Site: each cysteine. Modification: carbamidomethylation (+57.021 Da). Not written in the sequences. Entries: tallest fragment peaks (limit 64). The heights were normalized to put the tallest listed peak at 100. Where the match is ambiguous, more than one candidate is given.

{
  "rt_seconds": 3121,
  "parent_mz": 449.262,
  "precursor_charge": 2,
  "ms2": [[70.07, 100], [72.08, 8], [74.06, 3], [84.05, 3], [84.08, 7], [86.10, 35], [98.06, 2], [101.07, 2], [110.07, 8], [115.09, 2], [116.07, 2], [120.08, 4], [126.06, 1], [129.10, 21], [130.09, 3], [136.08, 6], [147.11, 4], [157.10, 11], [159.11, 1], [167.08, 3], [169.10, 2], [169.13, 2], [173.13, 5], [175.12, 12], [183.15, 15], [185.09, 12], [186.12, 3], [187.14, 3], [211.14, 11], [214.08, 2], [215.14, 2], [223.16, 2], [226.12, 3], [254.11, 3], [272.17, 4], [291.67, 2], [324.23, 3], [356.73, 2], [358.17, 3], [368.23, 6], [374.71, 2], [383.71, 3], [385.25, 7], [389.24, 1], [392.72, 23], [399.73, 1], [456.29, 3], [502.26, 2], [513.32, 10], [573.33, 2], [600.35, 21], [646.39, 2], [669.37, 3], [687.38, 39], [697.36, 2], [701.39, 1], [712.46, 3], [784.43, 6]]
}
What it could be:
- LPSSGAPLR: almost certain, 99%
PTMs: none; Elemental formula: C39H68N12O12; Matched intensity: 72%; Cleavages seen: 7 of 8; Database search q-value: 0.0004; From protein: Tyrosinase copper-binding domain-containing protein (GLYMA_13G183200, A0A0R0GYN5); Position in protein: 128-136; Residues whose order the peaks leave open: P7-L8
Peak identities: 70.07 is immonium P | 86.10 is immonium L/I | 157.10 is int(PS-CO) | 167.08 is int(PS-H2O) | 169.10 is int(AP) | 175.12 is y1 | 183.15 is a2 | 185.09 is int(PS) | 211.14 is b2 | 226.12 is int(GAP) | 291.67 is y6-H2O 2+ | 368.23 is y3-NH3 | 383.71 is y8-H2O 2+ | 385.25 is y3 | 392.72 is y8 2+ | 456.29 is y4 | 513.32 is y5 | 600.35 is y6 | 669.37 is y7-H2O | 687.38 is y7 | 784.43 is y8

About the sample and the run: In terms of species, the sample is from Glycine max. Enzyme: trypsin. Mass spectrometer used: Q Exactive HF.